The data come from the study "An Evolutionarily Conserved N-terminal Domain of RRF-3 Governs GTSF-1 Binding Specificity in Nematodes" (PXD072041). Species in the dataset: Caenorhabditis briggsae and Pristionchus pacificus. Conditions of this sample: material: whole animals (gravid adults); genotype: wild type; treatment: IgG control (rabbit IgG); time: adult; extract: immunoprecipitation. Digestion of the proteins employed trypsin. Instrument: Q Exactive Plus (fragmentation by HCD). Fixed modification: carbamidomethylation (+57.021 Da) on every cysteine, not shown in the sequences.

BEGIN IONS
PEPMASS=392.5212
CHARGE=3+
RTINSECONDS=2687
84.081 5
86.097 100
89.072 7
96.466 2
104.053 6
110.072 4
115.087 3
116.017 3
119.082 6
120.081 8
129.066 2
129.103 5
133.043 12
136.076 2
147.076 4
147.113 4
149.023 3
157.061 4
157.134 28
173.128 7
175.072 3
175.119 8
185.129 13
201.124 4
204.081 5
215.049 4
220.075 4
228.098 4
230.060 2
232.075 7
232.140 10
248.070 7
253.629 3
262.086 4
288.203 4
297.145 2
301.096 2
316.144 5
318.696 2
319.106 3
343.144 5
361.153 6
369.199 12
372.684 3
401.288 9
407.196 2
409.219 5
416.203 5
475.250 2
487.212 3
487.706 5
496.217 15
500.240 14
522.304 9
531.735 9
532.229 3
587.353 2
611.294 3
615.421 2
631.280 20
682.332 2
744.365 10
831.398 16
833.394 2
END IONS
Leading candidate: LACSLMMHGR, almost certain, 99%
Modifications: only the fixed ones
Chemical formula: C47H82N16O13S3
Calculated monoisotopic mass: 1174.5409 Da
Error: +0.7 ppm
Bond coverage: 9 of 9
Peak assignments: 86.097 -> imm(L/I) | 157.134 -> a2 | 631.280 -> y5 | 831.398 -> y7 | 496.217 -> y8^2+ | 500.240 -> y4 | 185.129 -> b2 | 133.043 -> imm(C(cam)) | 369.199 -> y3 | 232.140 -> y2 | 744.365 -> y6 | 531.735 -> y9^2+ | 175.119 -> y1 | 248.070 -> internal-CS | 173.128 -> internal-SL-28 | 232.075 -> internal-AC | 104.053 -> imm(M) | 361.153 -> internal-CSL | 416.203 -> y7^2+ | 316.144 -> y5^2+ | 487.706 -> y8-17^2+ | 204.081 -> internal-AC-28 | 343.144 -> internal-CSL-18 | 220.075 -> internal-CS-28 | 201.124 -> internal-SL | 110.072 -> imm(H) | 372.684 -> y6^2+ | 487.212 -> y8-18^2+ | 319.106 -> internal-ACS | 230.060 -> internal-CS-18 | 407.196 -> y7-18^2+ | 301.096 -> internal-ACS-18